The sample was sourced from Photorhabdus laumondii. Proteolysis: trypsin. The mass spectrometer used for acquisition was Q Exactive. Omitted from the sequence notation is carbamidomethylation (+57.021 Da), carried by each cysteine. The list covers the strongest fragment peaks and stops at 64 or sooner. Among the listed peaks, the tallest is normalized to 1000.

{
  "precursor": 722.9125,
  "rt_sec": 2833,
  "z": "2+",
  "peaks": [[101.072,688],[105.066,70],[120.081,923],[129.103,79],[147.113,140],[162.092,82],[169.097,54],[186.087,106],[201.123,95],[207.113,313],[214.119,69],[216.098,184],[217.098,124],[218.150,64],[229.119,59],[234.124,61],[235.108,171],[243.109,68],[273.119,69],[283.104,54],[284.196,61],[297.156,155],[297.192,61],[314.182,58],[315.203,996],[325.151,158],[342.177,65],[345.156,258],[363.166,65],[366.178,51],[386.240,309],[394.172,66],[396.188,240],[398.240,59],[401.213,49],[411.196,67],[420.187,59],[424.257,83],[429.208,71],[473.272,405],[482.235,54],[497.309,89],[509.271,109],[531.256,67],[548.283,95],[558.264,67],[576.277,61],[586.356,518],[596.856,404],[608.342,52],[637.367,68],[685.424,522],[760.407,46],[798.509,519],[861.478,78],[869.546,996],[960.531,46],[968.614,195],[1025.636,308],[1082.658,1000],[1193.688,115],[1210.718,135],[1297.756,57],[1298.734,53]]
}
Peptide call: FSQGGVALVLSAPAK
Confidence: 0.99
Mods: none
Formula: C66H109N17O19
Theoretical neutral mass: 1443.8086 Da
Precursor mass error: +1.3 ppm
Intensity explained: 84%
Backbone bonds with an ion: 14 of 14
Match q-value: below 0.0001
Protein match: Bifunctional aspartokinase/homoserine dehydrogenase (thrA, A0A6L9JP66)
Stretches of unproven order: none
Assigned peaks: 147.113 y1 | 218.150 y2 | 315.203 y3 | 386.240 y4 | 473.272 y5 | 586.356 y6 | 685.424 y7 | 798.509 y8 | 869.546 y9 | 968.614 y10 | 1025.636 y11 | 1082.658 y12 | 1210.718 y13 | 1297.756 y14 | 235.108 b2 | 363.166 b3 | 420.187 b4 | 576.277 b6 | 760.407 b8 | 129.103 y1-H2O | 201.123 y2-NH3 | 297.192 y3-H2O | 1193.688 y13-NH3 | 596.856 y13-H2O 2+ | 217.098 b2-H2O | 345.156 b3-H2O | 558.264 b6-H2O | 207.113 a2 | 548.283 a6 | 169.097 internal AP | 186.087 internal QG | 214.119 internal GGV | 216.098 internal SQ | 243.109 internal QGG | 273.119 internal SQG | 284.196 internal VAL | 342.177 internal QGGV | 101.072 imm Q | 120.081 imm F